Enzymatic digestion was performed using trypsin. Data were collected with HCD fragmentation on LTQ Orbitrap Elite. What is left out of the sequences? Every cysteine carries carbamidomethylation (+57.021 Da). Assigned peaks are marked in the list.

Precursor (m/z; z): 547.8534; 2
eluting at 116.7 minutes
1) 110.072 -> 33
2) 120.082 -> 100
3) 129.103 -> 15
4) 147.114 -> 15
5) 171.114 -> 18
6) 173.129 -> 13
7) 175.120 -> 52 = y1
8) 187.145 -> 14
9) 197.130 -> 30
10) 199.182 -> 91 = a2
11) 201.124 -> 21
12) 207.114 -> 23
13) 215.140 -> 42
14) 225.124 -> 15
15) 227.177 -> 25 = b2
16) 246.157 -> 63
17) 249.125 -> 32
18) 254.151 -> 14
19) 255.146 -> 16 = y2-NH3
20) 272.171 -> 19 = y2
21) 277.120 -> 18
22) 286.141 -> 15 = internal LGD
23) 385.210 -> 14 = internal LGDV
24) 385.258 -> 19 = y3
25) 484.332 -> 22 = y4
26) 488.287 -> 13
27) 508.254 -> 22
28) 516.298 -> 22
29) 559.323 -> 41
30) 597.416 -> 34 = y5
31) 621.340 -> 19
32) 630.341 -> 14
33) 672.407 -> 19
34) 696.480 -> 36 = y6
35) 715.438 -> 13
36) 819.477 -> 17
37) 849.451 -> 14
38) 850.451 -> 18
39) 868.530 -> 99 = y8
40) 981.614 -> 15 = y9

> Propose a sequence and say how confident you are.
LLGDVLVLPR
Confidence: 99%
Alternatives: none in contention

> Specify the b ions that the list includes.
b2.